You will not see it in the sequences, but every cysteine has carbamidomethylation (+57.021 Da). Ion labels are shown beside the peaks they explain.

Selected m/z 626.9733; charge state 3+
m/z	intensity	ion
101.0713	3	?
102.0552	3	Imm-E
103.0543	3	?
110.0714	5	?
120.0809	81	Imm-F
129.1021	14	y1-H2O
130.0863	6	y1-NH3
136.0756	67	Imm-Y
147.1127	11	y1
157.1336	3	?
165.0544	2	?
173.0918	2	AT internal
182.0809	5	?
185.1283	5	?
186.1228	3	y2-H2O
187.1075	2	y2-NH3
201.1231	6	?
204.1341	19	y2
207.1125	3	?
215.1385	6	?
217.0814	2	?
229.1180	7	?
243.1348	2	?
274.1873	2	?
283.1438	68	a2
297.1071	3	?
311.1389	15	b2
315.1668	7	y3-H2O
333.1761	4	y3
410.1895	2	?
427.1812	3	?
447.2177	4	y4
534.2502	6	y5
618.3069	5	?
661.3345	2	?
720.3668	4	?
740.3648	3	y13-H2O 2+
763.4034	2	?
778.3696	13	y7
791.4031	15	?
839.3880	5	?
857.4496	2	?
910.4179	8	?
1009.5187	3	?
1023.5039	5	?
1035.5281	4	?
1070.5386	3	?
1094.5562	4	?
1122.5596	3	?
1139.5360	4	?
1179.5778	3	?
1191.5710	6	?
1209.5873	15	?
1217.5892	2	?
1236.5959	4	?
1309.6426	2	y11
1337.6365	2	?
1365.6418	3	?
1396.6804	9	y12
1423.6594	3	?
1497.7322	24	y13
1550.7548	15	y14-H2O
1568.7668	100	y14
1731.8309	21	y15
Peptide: FYATSVRFEPFSNEGK (99%)
Modified residues: none; Formula: C87H123N21O26; Calculated mass: 1877.8948 Da; Mass error: +1.7 ppm; Bonds covered: 11 of 15; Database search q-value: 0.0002; Measured neutral mass: 1877.898 Da

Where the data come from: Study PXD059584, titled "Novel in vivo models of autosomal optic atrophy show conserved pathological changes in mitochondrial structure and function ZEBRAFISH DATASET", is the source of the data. Organism(s): Danio rerio. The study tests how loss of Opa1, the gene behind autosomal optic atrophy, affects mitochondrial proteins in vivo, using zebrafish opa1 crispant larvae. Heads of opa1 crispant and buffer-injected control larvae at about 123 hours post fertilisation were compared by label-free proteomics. The sample: material: larval heads. Peptides were produced with trypsin as the protease. Instrument used: Q Exactive. The peak lists were processed by MaxQuant, which moves fragments of known charge to their 1+ m/z.